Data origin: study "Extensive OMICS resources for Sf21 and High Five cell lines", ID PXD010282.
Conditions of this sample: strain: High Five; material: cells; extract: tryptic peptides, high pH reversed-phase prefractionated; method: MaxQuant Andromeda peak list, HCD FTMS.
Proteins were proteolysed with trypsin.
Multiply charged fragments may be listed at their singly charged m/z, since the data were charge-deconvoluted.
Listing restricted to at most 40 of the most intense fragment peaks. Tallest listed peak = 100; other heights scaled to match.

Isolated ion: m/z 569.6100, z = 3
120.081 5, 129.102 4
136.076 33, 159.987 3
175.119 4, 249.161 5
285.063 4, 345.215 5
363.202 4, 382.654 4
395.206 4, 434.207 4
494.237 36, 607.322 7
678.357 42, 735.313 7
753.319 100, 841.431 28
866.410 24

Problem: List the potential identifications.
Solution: HENILAYIGSDMTSR
Estimated confidence: near certain, 99%

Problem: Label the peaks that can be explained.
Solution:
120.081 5 ?, 129.102 4 ?
136.076 33 imm. Y, 159.987 3 ?
175.119 4 y1, 249.161 5 ?
285.063 4 ?, 345.215 5 ?
363.202 4 y3, 382.654 4 ?
395.206 4 ?, 434.207 4 ?
494.237 36 b4, 607.322 7 b5
678.357 42 b6, 735.313 7 y7-H2O
753.319 100 y7, 841.431 28 b7
866.410 24 y8

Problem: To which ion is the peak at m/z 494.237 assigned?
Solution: The signal at m/z 494.237 corresponds to b4, namely the first 4 residues (HENI), charge 1+.

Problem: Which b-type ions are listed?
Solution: b4, b5, b6 and b7.

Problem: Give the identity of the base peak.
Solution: m/z 753.319 represents y7, namely the last 7 residues (GSDMTSR), charge 1+.

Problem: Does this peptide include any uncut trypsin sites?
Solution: Zero missed sites.